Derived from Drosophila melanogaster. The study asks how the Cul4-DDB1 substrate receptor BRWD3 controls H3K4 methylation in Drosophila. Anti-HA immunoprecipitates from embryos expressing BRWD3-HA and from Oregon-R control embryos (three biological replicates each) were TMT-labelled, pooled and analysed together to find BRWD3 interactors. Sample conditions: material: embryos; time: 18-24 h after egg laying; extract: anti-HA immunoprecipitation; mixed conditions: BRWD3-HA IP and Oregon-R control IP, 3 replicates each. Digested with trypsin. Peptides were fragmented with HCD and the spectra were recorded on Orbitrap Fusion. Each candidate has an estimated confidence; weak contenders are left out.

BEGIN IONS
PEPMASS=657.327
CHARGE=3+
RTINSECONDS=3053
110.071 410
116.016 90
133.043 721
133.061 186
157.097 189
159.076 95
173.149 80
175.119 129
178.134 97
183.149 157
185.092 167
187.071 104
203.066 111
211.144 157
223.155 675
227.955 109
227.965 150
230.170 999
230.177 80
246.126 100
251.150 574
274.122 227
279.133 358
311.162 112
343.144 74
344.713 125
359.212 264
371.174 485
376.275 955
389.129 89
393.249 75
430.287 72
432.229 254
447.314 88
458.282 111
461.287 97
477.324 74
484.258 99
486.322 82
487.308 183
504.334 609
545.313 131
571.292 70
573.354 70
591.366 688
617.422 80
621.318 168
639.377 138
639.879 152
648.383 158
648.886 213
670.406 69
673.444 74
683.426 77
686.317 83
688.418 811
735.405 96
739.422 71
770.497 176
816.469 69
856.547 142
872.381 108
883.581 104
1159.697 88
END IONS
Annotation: 376.28 is y1 +K(+229.16), 504.33 is y2 +Q, 591.37 is y3 +S, 688.42 is y4 +P, 344.71 is y4 2+, 251.15 is b2 +HI, 461.29 is b4 +PI, 621.32 is b5 +C(+57.02), 311.16 is b5 2+, 486.32 is y2-H2O, 487.31 is y2-NH3, 573.35 is y3-H2O, 670.41 is y4-H2O, 223.16 is a2, 157.10 is int PS-CO, 159.08 is int DA-CO, 183.15 is int IP-CO, 185.09 is int PS, 187.07 is int DA, 203.07 is int SD, 211.14 is int IP, 246.13 is int IC(+57.02)-CO, 274.12 is int IC(+57.02), 371.17 is int PIC(+57.02), 389.13 is int SDAD, 484.26 is int IPIC(+57.02), 571.29 is int PIC(+57.02)IS, 686.32 is int PIC(+57.02)ISD, 110.07 is imm(H), 133.04 is imm(C(cam)), 230.17 is intact tag
Top candidate: HIPIC(+57.02)ISDADC(+57.02)PSQK(+229.16)
Assignment confidence: 99%
Calculated monoisotopic mass: 1968.9600 Da
Bond coverage: 7 of 14
Protein match: Dumpy, isoform Q (dpy, M9PB30)
Observed mass: 1968.959 Da